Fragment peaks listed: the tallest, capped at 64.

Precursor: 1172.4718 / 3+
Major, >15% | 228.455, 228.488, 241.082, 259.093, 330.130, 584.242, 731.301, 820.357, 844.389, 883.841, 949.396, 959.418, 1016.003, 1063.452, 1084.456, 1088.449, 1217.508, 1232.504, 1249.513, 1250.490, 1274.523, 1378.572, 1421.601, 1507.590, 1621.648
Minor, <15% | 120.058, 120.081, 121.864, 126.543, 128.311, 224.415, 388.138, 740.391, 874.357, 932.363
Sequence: SSVM[+15.9949]RENENGEEEEEEAEFGEEDLFHQQGD (confidence 0.99)
Mods: oxidation on M4; Molecular formula: C142H207N39O64S; Theoretical neutral mass: 3514.3863 Da; Explained intensity: 61%; Bonds covered: 15 of 29; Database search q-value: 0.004; Precursor neutral mass: 3514.394 Da; Specificity: one end was not made by the enzyme; Residues whose order the peaks leave open: S1-N7, G10-E11, A17-E18, H26-D30
Fragment ions: 120.081 -> imm F | 241.082 -> int EE-H2O | 259.093 -> int EE | 330.130 -> int EEA | 584.242 -> y_5 | 731.301 -> y_6 | 820.357 -> b_7 | 844.389 -> y_7 | 932.363 -> b_8-NH3 | 949.396 -> b_8 | 959.418 -> y_8 | 1063.452 -> b_9 | 1088.449 -> y_9 | 1217.508 -> y_10 | 1232.504 -> b_11-NH3 | 1249.513 -> b_11 | 1274.523 -> y_11 | 1378.572 -> b_12 | 1421.601 -> y_12 | 1507.590 -> b_13 | 1621.648 -> y_14

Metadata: The biological source of the sample is Homo sapiens. Conditions of this sample: strain: HEK-293T; material: nuclear extract; extract: mNeonGreen-Trap immunoprecipitation. The protease here was trypsin. The spectra come from Orbitrap Exploris 480, and fragmentation was by HCD.